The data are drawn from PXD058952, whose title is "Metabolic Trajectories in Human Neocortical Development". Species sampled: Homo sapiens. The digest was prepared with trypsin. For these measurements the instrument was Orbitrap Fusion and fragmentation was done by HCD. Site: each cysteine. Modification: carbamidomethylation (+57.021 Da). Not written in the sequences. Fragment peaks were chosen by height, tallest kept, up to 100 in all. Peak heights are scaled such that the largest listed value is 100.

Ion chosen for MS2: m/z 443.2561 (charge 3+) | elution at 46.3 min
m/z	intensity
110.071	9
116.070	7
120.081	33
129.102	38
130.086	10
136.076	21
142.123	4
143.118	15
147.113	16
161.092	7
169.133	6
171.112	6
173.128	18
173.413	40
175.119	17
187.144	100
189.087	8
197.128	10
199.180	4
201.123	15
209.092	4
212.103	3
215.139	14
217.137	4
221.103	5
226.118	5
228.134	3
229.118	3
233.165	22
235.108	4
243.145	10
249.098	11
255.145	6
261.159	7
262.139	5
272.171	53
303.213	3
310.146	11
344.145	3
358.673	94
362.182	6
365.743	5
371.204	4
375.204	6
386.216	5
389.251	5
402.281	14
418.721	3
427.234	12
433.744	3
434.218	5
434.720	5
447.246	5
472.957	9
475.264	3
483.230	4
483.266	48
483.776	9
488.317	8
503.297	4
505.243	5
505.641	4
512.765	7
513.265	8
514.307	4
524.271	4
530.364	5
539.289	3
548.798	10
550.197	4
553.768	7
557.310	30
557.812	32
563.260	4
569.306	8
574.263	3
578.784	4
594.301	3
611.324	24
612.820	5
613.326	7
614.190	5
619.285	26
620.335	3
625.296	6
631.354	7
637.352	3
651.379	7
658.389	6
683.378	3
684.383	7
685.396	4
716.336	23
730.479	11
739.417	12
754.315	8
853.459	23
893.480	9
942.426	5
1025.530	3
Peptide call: TIFLNKQPNPR 0.99
Molecular formula: C60H98N18O16
Share of listed intensity explained: 39%
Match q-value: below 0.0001
Taxon: Homo sapiens
Fragment ions: 175.119 = y1, 272.171 = y2, 386.216 = y3, 483.266 = y4, 611.324 = y5, 739.417 = y6, 853.459 = y7, 427.234 = y7 2+, 483.776 = y8 2+, 557.310 = y9 2+, 215.139 = b2, 255.145 = y2-NH3, 594.301 = y5-NH3, 418.721 = y7-NH3 2+, 475.264 = y8-NH3 2+, 548.798 = y9-NH3 2+, 197.128 = b2-H2O, 187.144 = a2, 371.204 = internal NKQ, 375.204 = internal FLN, 503.297 = internal FLNK, 120.081 = immonium F, 557.812 = y9 2+ iso1